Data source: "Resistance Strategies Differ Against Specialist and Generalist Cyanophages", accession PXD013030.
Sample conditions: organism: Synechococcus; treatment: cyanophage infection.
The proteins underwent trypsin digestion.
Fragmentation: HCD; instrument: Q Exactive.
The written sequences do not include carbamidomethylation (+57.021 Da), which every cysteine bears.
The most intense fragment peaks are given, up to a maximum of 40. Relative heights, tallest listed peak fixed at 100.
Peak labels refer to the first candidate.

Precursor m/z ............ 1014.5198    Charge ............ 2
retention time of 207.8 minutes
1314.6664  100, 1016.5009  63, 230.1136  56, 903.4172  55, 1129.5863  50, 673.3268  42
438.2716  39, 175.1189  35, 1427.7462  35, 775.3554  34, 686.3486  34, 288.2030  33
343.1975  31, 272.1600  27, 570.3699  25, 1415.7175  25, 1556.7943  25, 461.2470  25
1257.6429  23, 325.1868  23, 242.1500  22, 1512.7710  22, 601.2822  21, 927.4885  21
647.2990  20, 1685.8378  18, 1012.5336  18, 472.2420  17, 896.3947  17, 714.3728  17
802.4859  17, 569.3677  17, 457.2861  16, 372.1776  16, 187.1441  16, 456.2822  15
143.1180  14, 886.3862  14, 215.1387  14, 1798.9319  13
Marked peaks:
* 175.1189 = y1 +R
* 288.2030 = y2 +L
* 647.2990 = y5 +DED
* 775.3554 = y6 +Q
* 903.4172 = y7 +Q
* 1016.5009 = y8 +L
* 1129.5863 = y9 +L
* 1257.6429 = y10 +Q
* 1314.6664 = y11 +G
* 1427.7462 = y12 +L
* 1556.7943 = y13 +E
* 1685.8378 = y14 +E
* 1798.9319 = y15 +L
* 230.1136 = b2 +TQ
* 343.1975 = b3 +L
* 472.2420 = b4 +E
* 601.2822 = b5 +E
* 714.3728 = b6 +L
* 1012.5336 = b9 +GQL
* 886.3862 = y7-NH3
* 325.1868 = b3-H2O
* 242.1500 = internal QL
* 372.1776 = internal LEE
Likeliest peptide: TQLEELGQLLQQDEDLR
Confidence: 0.99
Mass error: +3.9 ppm | Backbone bonds with an ion: 13 of 16 | Order not shown by the fragments: T1-Q2, D13-D15